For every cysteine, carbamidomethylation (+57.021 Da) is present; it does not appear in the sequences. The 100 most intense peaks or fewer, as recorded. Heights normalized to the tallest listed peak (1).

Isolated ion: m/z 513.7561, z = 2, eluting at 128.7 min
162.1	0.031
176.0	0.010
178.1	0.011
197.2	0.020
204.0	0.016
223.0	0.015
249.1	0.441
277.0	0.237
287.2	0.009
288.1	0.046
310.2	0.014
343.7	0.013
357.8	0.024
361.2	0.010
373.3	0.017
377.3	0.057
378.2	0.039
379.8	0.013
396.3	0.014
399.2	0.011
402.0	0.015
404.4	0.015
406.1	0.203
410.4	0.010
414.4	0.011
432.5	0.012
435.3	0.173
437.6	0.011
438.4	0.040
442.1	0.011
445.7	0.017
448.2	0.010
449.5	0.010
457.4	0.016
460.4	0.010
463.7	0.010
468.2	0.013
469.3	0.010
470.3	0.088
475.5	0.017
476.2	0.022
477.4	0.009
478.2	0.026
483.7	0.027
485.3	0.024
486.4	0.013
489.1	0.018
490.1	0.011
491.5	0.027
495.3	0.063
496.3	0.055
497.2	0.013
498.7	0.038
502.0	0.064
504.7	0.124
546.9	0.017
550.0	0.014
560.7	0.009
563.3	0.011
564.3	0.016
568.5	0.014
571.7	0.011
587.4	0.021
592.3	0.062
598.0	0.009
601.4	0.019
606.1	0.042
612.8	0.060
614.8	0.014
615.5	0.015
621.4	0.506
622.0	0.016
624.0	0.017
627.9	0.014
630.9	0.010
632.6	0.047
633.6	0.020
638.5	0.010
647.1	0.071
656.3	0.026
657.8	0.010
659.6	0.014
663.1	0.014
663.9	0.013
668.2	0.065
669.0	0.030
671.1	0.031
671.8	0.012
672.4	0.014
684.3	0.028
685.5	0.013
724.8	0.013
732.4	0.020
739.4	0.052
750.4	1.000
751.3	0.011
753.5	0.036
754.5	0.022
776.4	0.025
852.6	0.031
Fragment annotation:
288.1: y2 +LR
435.3: y3 +F
621.4: y4 +W
750.4: y5 +E
277.0: b2 +[Delta:H(2)C(2)]-SY
406.1: b3 +E
592.3: b4 +W
739.4: b5 +F
732.4: y5-H2O
249.1: a2
504.7: p-H2O++
751.3: y5 13C
Shortlist:
1) [Delta:H(2)C(2)]-SYEWFLR (confidence 75%)
Measured neutral mass: 1025.498 Da

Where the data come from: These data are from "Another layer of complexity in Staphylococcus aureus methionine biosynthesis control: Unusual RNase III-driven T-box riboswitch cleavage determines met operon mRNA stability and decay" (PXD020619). Organism: Staphylococcus aureus subsp. aureus str. Newman. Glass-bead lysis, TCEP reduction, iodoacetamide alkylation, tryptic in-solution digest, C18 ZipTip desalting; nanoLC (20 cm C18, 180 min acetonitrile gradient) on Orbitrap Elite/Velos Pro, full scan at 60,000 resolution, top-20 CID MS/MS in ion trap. Digestion of the proteins employed trypsin. Fragmented using CID. MS2 resolution: low (0.5 m/z tolerance).